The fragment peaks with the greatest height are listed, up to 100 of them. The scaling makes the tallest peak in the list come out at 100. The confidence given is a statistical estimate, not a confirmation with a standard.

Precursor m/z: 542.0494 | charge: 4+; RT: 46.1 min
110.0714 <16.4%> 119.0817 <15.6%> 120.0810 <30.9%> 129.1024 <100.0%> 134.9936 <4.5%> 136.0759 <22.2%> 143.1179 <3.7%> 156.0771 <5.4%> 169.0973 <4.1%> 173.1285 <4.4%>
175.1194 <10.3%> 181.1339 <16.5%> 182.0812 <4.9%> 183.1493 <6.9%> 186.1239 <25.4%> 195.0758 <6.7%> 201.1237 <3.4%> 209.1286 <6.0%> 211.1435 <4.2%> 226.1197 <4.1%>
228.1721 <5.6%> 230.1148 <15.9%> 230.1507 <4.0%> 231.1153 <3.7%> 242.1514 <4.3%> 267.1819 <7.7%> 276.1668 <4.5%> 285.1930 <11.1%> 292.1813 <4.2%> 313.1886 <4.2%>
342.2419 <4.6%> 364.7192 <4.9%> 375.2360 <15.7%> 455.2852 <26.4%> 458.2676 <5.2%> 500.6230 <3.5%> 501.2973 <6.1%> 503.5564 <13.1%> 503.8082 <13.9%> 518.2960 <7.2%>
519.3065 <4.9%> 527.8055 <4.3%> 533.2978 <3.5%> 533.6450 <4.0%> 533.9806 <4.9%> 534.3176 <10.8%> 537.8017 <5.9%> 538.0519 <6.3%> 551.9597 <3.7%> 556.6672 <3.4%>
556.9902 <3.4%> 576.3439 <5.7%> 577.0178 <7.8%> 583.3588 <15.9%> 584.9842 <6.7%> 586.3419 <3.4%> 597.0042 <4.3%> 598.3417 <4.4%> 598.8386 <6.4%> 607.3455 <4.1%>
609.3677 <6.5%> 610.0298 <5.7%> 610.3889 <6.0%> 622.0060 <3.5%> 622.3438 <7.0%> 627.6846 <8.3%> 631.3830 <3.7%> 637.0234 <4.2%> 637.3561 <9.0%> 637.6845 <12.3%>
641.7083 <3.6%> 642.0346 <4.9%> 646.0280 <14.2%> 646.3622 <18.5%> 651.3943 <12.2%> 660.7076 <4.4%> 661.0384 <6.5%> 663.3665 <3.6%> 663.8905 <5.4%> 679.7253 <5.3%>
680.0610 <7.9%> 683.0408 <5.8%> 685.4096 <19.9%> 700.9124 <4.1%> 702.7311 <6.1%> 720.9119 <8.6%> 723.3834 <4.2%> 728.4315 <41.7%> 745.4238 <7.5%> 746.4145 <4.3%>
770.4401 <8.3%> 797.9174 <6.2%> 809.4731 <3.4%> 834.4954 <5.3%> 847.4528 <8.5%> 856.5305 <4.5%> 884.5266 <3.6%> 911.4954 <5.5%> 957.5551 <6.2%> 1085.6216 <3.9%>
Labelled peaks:
mz,ion
175.1194,y1 +R
209.1286,y3^2+ +LE
518.2960,y4 +T
631.3830,y5 +L
728.4315,y6 +P
364.7192,y6^2+
856.5305,y7 +K
1085.6216,y9 +QT
607.3455,y10^2+ +Q
663.8905,y11^2+ +I
745.4238,y12^2+ +Y
809.4731,y13^2+ +K
597.0042,y15^3+ +GN
646.0280,y16^3+ +F
230.1148,b2 +TQ
534.3176,y9-H2O^2+
598.3417,y10-H2O^2+
598.8386,y10-NH3^2+
537.8017,precursor-NH3^4+
120.0810,imm(F)
136.0759,imm(Y)
231.1153,b2 M+1
538.0519,precursor-NH3^4+ M+1
646.3622,y16^3+ M+1
Interpretation: TQFGNKYIQQTKPLTLER
Confidence: 99%
Close rivals: none
Modifications: none | Monoisotopic mass: 2164.1641 Da | Error: +2.0 ppm | Intensity explained: 28% | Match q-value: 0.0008 | Source protein: Cleavage and polyadenylation specificity factor subunit 5 (NUDT21, O43809) | Precursor neutral mass: 2164.168 Da

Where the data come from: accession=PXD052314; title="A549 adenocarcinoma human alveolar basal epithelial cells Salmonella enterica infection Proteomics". Species in the dataset: Escherichia coli and Homo sapiens. Conditions of this sample: strain: A549; material: cells. These are peptides measured without any protease digest. Measured on Orbitrap Exploris 480 (HCD).